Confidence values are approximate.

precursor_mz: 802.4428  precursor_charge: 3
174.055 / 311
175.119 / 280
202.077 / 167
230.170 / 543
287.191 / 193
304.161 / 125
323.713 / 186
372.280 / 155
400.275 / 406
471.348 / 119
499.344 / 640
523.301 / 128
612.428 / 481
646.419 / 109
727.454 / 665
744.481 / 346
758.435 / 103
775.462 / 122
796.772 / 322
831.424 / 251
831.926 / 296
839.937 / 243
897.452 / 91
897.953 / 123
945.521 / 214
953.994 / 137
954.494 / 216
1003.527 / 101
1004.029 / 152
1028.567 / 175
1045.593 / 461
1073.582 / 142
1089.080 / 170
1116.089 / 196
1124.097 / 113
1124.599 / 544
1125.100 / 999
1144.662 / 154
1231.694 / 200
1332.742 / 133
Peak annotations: 175.119 -> y1; 646.419 -> y3; 323.713 -> y3++; 775.462 -> y4; 1045.593 -> y7; 523.301 -> y7++; 1144.662 -> y8; 1231.694 -> y9; 1332.742 -> y10; 839.937 -> y12++; 897.452 -> y13++; 953.994 -> y14++; 1003.527 -> y15++; 287.191 -> b1; 400.275 -> b2; 499.344 -> b3; 612.428 -> b4; 727.454 -> b5; 945.521 -> b6; 1073.582 -> b7; 758.435 -> y4-NH3; 1028.567 -> y7-NH3; 831.424 -> y12-NH3++; 372.280 -> a2; 471.348 -> a3; 796.772 -> prec-NH3+++; 230.170 -> whole tag; 831.926 -> y12-NH3++ isotope; 897.953 -> y13++ isotope; 954.494 -> y14++ isotope; 1004.029 -> y15++ isotope
Suggested sequence: [TMT6plex]-GLVIDW[Dioxidation]QTSVGNVENK[TMT6plex]R
Confidence: 90%
PTMs: a TMT 6/10/11-plex tag on the N-terminus, dioxidation on W6 and a TMT 6/10/11-plex tag on K16 | Chemical formula: C99[13C]8H175N27[15N]2O33 | Error: -2.1 ppm | Share of listed intensity explained: 72% | Bond coverage: 13 of 16 | From protein: OmpA family protein (EU348_11990, A0A411DNB2)

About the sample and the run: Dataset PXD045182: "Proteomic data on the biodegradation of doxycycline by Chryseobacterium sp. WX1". In terms of species, the sample is from Chryseobacterium sp. P567. Cells lysed in 8 M urea/1% SDS with sonication, BCA quantified, reduced, alkylated, digested; peptides TMT-labelled, pooled, fractionated by high-pH C18 UPLC; fractions analysed on Orbitrap Exploris 480. Proteins were cut into peptides with trypsin. These are HCD spectra acquired on Orbitrap Exploris 480.